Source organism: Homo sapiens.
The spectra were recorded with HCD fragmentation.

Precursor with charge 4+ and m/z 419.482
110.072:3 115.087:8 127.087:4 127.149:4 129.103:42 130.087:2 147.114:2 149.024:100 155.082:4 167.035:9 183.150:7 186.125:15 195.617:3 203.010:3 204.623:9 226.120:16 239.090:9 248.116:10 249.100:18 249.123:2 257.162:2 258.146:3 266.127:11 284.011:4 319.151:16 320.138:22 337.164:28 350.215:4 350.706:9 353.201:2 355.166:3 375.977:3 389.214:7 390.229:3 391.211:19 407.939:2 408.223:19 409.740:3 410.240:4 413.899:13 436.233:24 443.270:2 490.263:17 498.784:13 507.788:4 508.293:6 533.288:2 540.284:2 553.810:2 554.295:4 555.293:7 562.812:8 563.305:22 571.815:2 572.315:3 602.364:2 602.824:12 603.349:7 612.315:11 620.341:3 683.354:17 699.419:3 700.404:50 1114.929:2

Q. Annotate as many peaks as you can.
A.
| m/z | ion |
|---|---|
| 110.072 | immonium H |
| 129.103 | y1-H2O+ |
| 130.087 | y1-NH3+ |
| 147.114 | y1+ |
| 186.125 | int. GK |
| 226.120 | int. PQ |
| 248.116 | b2-H2O+ |
| 249.100 | b2-NH3+ |
| 257.162 | y2-H2O+ |
| 258.146 | y2-NH3+ |
| 266.127 | b2+ |
| 319.151 | b3-H2O+ |
| 320.138 | b3-NH3+ |
| 337.164 | b3+ |
| 350.706 | y6++ |
| 353.201 | y13++++ |
| 355.166 | int. PQE |
| 389.214 | y3+ |
| 413.899 | y11+++ |
| 436.233 | b4+ |
| 443.270 | y8++ |
| 490.263 | y4+ |
| 498.784 | y9-H2O++ |
| 507.788 | y9++ |
| 533.288 | b5+ |
| 540.284 | int. PQEGK |
| 554.295 | int. PITNQ |
| 562.812 | y10-H2O++ |
| 563.305 | y10-NH3++ |
| 571.815 | y10++ |
| 572.315 | y10++ M+1 |
| 603.349 | y5+ |
| 620.341 | y11++ |
| 700.404 | y6+ |

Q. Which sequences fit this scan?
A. {"QHAVPQEGKPITNQK": 0.99}